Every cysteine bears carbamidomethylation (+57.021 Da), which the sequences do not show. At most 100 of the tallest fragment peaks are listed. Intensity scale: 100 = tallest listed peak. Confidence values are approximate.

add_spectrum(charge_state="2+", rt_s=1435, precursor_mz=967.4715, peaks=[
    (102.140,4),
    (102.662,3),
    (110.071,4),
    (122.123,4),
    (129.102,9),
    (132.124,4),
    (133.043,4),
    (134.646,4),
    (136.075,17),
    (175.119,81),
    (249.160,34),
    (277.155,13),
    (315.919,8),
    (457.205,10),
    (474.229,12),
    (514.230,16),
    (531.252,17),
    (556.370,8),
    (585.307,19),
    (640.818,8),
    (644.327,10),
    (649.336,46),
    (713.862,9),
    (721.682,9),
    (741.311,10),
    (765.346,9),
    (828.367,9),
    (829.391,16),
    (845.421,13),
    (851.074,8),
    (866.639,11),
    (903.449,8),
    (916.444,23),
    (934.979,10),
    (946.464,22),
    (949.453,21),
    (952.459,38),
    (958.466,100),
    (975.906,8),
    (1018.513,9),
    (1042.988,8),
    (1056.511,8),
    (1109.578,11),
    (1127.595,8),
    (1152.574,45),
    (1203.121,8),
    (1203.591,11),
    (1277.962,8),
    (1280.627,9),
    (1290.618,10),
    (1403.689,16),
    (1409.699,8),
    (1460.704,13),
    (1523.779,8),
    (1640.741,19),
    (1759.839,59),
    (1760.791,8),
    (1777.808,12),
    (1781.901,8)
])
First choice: YLGSSEQPRANSLGPSDR [99%]
Calculated monoisotopic mass: 1932.9290 Da
Error: -0.3 ppm
Cleavages seen: 11 of 17
Labelled peaks:
precursor-H2O++ 958.466
y1 175.119
b17 1759.839
y12++ 649.336
y11-NH3 1152.574
a2 249.160
y9 916.444
y16-NH3 1640.741
y11++ 585.307
y5 531.252
Imm-Y 136.075
y16++ 829.391
y5-NH3 514.230
b13 1403.689
y8 845.421
b2 277.155
b14 1460.704
y4 474.229
b11 1203.591
y4-NH3 457.205
y6 644.327
b12 1290.618
b7 765.346
y12-NH3 1280.627
b9 1018.513
y13++ 713.862
y12-NH3++ 640.818
y13-NH3 1409.699

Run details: The sample: run type: standard. Tandem mass spectra were obtained by HCD. Origin: chemical peptide synthesis.